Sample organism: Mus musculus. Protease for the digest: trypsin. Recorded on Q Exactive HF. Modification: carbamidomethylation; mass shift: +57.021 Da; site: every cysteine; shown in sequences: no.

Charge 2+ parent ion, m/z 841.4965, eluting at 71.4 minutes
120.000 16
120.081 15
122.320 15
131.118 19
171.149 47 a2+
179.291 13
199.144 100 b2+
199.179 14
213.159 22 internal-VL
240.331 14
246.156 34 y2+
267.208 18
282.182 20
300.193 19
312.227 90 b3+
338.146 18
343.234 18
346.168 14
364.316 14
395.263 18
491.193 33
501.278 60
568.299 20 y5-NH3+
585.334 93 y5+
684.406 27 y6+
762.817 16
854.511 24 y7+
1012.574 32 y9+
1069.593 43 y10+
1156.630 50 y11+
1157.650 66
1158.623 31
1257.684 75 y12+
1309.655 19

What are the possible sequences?
VVLITSGGTK(+42.01)VPLEAR (0.99)

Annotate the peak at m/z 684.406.
The m/z 684.406 peak is y6+, meaning the last 6 residues (VPLEAR), charge 1+.

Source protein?
Phosphopantothenate--cysteine ligase (Ppcs, Q8VDG5), residues 37 to 52.

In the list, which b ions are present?
b2 and b3.

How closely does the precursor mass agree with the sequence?
The error is +0.6 ppm relative to the theoretical m/z of 841.4960.